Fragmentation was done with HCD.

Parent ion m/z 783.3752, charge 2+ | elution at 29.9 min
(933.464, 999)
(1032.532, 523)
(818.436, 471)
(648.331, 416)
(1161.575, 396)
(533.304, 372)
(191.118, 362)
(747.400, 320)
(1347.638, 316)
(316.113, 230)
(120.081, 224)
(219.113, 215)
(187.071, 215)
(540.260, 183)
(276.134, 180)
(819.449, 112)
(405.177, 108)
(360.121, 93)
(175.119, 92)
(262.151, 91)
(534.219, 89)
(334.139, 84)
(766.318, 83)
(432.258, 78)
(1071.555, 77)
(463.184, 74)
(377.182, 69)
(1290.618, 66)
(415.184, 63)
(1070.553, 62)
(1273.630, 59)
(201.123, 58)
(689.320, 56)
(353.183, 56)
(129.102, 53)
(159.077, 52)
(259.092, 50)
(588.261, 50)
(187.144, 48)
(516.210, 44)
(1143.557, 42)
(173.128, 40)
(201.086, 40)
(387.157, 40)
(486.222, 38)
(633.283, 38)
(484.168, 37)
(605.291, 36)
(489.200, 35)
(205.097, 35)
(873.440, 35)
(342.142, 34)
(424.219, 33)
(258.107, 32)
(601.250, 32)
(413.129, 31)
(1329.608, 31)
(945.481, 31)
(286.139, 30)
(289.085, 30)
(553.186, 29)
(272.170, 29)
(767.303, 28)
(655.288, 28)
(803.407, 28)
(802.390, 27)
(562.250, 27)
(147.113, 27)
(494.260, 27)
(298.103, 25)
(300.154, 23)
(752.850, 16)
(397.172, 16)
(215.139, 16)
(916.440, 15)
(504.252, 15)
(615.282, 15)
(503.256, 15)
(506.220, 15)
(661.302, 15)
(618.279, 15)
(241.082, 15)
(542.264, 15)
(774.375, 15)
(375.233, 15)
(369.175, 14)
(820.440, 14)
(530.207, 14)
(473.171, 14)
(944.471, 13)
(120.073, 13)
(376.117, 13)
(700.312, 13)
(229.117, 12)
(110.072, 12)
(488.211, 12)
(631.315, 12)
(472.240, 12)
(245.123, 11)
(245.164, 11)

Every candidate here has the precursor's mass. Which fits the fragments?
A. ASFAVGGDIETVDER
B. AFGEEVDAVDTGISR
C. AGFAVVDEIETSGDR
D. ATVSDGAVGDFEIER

Answer: B (AFGEEVDAVDTGISR).

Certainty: 99%
Fragment assignments:
immonium F	120.081
internal-TG	159.077
internal-IS-CO	173.128
y1	175.119
internal-GE	187.071
a2	191.118
internal-IS	201.123
internal-FG	205.097
b2	219.113
internal-EV	229.117
internal-EE-H2O	241.082
y2-NH3	245.123
internal-EE	259.092
y2	262.151
b3	276.134
internal-VDA	286.139
internal-GEE-H2O	298.103
internal-GEE	316.113
internal-FGE	334.139
y3	375.233
a4	377.182
b4	405.177
internal-GEEV	415.184
y4	432.258
internal-FGEE	463.184
b5-H2O	516.210
y5	533.304
b5	534.219
a6	605.291
b6-H2O	615.282
b6	633.283
y6	648.331
y7	747.400
prec-H2O 2+	774.375
y8	818.436
y9-NH3	916.440
y9	933.464
y10	1032.532
y11-H2O	1143.557
y11	1161.575
y12	1290.618
y13	1347.638